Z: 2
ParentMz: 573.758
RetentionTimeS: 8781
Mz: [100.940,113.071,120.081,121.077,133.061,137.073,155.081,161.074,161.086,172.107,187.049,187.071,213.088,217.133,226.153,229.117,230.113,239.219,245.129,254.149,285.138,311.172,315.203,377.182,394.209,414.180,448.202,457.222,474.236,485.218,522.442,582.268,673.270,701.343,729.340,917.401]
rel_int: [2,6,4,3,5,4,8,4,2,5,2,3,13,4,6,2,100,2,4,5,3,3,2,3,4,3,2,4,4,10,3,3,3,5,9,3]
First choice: GMPGVC[+57.0215]APFPN
Confidence in the match: more likely than not
Peak identities: 230.113 (y(2)), 213.088 (y(2)-NH3), 485.218 (int. PGVC[+57.0215]A), 155.081 (int. PG), 133.061 (y(1)), 254.149 (int. PGV), 120.081 (immonium F), 217.133 (int. PF-CO), 474.236 (y(4)), 161.074 (a(2)), 245.129 (int. PF), 377.182 (y(3)), 414.180 (int. PGVC[+57.0215]), 917.401 (b(9)), 582.268 (int. PGVC[+57.0215]AP)

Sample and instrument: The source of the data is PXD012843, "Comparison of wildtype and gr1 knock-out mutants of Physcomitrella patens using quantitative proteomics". Species of origin: Physcomitrium patens. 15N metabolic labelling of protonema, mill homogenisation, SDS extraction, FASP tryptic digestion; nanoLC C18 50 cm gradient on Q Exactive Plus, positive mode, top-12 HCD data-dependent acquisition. Sample conditions: material: protonema; treatment: low light; mixed genotypes: wild type background (plastid roGFP2 sensor line) and gr1 knockout. Enzymatic digestion was performed using trypsin. The fragments were produced by HCD.